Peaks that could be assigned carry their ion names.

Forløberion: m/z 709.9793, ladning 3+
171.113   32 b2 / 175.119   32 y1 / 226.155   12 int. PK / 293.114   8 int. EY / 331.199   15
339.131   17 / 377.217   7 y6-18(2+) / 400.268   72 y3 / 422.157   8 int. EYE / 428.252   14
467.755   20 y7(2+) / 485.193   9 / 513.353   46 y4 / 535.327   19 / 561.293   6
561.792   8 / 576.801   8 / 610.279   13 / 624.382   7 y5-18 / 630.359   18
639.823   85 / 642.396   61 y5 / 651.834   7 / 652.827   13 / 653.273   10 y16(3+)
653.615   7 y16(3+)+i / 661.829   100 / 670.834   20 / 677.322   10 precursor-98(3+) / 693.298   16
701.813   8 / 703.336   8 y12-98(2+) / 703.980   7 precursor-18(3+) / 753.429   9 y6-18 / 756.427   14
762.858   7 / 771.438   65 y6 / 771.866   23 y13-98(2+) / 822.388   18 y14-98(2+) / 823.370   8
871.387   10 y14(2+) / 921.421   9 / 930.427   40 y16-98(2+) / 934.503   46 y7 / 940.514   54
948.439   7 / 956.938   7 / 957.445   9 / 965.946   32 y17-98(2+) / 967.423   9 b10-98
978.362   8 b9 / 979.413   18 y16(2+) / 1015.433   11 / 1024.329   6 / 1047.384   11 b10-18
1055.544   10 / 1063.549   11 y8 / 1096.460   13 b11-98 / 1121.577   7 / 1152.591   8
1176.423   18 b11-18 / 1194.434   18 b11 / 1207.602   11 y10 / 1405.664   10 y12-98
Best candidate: VASETHS[+79.9663]EGSEYEELPKR
Reliability: confident
Modified residues: phosphorylation on S7 | Elemental formula: C86H135N24O37P | Backbone bonds with an ion: 11 of 17 | Measured neutral mass: 2126.916 Da

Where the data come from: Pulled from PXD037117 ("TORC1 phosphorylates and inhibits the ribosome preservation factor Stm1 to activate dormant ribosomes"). Species in the dataset: Saccharomyces cerevisiae and Homo sapiens. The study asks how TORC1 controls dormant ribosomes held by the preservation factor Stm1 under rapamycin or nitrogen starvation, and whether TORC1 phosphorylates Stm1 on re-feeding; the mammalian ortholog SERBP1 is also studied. The sample: extract: phosphopeptides (Fe(III)-IMAC enrichment). Acquisition was done on Orbitrap Fusion Lumos.